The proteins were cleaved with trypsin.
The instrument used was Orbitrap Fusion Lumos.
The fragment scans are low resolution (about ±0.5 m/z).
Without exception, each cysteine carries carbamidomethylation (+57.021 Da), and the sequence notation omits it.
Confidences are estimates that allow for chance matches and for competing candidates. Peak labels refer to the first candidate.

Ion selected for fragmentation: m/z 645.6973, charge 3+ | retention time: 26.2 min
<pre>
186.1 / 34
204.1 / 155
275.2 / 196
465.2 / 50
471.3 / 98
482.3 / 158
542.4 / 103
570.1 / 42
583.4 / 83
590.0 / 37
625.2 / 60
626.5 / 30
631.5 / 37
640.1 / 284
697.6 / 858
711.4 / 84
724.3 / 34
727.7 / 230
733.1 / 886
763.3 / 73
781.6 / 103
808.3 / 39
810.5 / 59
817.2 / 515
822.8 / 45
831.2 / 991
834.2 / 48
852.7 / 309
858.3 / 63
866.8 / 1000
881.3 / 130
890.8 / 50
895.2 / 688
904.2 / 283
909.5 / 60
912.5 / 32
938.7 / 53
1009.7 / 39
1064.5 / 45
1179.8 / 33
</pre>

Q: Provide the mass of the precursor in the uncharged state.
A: 1934.070 Da, the result of (m/z minus 1.00728) times 3.

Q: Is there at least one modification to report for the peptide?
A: Nope.

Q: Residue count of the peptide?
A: 18 residues in total.

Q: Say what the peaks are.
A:
| m/z | ion |
|---|---|
| 186.1 | y2-H2O |
| 204.1 | y2 |
| 275.2 | y3 |
| 465.2 | b4-NH3 |
| 471.3 | y5 |
| 482.3 | b4 |
| 542.4 | y6 |
| 583.4 | b5 |
| 697.6 | b12 2+ |
| 711.4 | b6 |
| 727.7 | y14 2+ |
| 733.1 | b13 2+ |
| 781.6 | b14 2+ |
| 810.5 | b7 |
| 831.2 | b15 2+ |
| 866.8 | b16 2+ |
| 881.3 | y17-H2O 2+ |
| 895.2 | b17 2+ |
| 909.5 | b8 |
| 1009.7 | y10-NH3 |

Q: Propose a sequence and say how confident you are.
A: RLPDTQVVVRNDAPVAGK, confident